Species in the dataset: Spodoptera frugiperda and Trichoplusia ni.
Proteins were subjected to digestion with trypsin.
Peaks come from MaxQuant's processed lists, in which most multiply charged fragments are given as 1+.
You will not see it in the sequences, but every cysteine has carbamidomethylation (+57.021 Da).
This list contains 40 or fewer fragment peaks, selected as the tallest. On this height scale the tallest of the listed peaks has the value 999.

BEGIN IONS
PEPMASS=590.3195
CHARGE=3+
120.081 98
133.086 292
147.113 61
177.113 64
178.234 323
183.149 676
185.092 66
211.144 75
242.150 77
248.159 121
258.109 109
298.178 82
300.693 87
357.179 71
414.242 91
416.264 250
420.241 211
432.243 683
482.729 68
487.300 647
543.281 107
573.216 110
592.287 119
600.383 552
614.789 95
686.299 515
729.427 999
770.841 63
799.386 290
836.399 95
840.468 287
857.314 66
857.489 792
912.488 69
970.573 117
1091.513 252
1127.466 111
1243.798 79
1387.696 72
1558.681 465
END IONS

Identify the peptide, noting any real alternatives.
IDQEEALLQELAQLR
Assignment confidence: 0.99

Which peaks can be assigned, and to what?
y6: 729.43
y7: 857.49
y4: 487.30
y5: 600.38
b6: 686.30
b7: 799.39
y7-NH3: 840.47
y3: 416.26
y7-H2O++: 420.24
y8: 970.57
internal-QE: 258.11
y5++: 300.69
internal-LQ: 242.15
b3: 357.18

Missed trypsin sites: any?
No missed cleavages.

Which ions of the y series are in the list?
y3, y4, y5, y6, y7 and y8.